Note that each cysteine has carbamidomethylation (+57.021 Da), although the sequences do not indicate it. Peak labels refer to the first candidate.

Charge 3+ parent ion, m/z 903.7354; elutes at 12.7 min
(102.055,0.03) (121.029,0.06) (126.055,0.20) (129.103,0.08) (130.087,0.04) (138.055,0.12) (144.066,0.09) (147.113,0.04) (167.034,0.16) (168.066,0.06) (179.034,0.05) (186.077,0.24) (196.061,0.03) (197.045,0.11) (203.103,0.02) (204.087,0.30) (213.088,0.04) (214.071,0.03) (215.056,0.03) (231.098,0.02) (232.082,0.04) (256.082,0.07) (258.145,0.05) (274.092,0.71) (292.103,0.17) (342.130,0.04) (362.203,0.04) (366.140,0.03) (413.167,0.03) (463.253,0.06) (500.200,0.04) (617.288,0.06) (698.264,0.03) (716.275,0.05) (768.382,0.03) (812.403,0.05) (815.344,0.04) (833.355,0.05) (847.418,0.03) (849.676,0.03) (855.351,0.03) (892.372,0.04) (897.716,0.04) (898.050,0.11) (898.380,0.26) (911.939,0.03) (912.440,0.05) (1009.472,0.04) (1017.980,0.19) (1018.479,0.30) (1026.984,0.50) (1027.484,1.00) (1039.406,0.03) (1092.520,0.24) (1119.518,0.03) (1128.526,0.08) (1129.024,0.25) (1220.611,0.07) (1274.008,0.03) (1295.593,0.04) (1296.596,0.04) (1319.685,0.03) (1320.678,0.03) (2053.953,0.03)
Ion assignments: {"y(1)": 147.113, "y(3)": 362.203, "y(4)": 463.253, "y(10)": 1092.520, "y(11)": 1220.611, "y(12)": 1319.685, "y(14)++": 768.382, "y(16)++": 847.418, "y(17)++": 911.939, "b(2)": 231.098, "b(8)": 833.355, "y(1)-H2O": 129.103, "y(1)-NH3": 130.087, "y(2)-NH3": 258.145, "b(2)-H2O": 213.088, "b(3)-H2O": 342.130, "b(4)-H2O": 413.167, "b(5)-H2O": 500.200, "b(7)-H2O": 716.275, "b(8)-H2O": 815.344, "a(1)": 102.055, "a(2)": 203.103, "HexNAc fragment": 138.055, "HexNAc fragment": 144.066, "HexNAc-2H2O": 168.066, "HexNAc-H2O": 186.077, "HexNAc": 204.087, "NeuAc-H2O": 274.092, "NeuAc": 292.103, "HexHexNAc": 366.140, "Y0++": 1026.984, "Y1++": 1128.526, "y(17)++ 13C": 912.440, "Y0++ 13C": 1027.484, "y(12) 13C": 1320.678}
Interpretation: ETEASSEVKPTSTQDTSQK + O-linked sugar of composition HexNAc1Hex1NeuAc1 (+656.228 Da) (site open) (90%)

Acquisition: Protease: trypsin. MS/MS acquired on Q Exactive HF-X.